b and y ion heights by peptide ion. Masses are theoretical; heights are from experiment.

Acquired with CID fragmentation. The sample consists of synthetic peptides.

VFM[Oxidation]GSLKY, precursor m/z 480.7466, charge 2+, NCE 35
#1 182.081(380) = y1
#2 247.144(260) = b2
#3 310.176(190) = y2
#4 357.678(150) = y6(2+)
#5 390.210(180) = b7(2+)
#6 394.180(150) = b3
#7 423.260(70) = y3
#8 431.212(320) = y7(2+)
#9 451.201(30) = b4
#10 510.292(50) = y4
#11 538.233(50) = b5
#12 567.314(539) = y5
#13 651.317(390) = b6
#14 714.349(999) = y6
#15 779.412(490) = b7
#16 861.417(150) = y7

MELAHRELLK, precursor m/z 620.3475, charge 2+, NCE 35
#1 260.197(115) = y2
#2 261.090(154) = b2
#3 369.689(38) = b6(2+)
#4 373.281(102) = y3
#5 374.174(141) = b3
#6 398.245(64) = y6(2+)
#7 434.211(166) = b7(2+)
#8 445.212(64) = b4
#9 490.753(999) = b8(2+)
#10 502.324(64) = y4
#11 547.295(743) = b9(2+)
#12 554.827(102) = y9(2+)
#13 582.270(154) = b5
#14 658.425(115) = y5
#15 738.372(90) = b6
#16 795.484(218) = y6
#17 866.521(230) = y7
#18 867.414(179) = b7
#19 979.605(128) = y8
#20 980.498(243) = b8
#21 1093.582(371) = b9
#22 1108.647(26) = y9

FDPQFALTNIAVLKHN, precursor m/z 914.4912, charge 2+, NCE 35
#1 270.120(20) = y2
#2 398.215(40) = y3
#3 511.299(50) = y4
#4 610.367(30) = y5
#5 635.282(30) = b5
#6 681.404(50) = y6
#7 706.320(40) = b6
#8 783.444(999) = y14(2+)
#9 794.488(20) = y7
#10 819.404(60) = b7
#11 840.957(20) = y15(2+)
#12 848.464(40) = b15(2+)
#13 1009.579(90) = y9
#14 1034.494(10) = b9
#15 1122.663(80) = y10
#16 1147.578(40) = b10
#17 1193.700(80) = y11
#18 1218.615(30) = b11
#19 1317.684(40) = b12
#20 1340.769(50) = y12
#21 1430.768(30) = b13

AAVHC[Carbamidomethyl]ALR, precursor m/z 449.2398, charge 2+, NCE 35
#1 143.081(20) = b2
#2 175.119(50) = y1
#3 242.150(20) = b3
#4 288.203(30) = y2
#5 328.668(999) = y5(2+)
#6 359.240(100) = y3
#7 378.203(679) = y6(2+)
#8 379.209(140) = b4
#9 413.721(200) = y7(2+)
#10 519.271(579) = y4
#11 539.240(40) = b5
#12 610.277(30) = b6
#13 656.330(490) = y5
#14 723.361(60) = b7
#15 755.398(80) = y6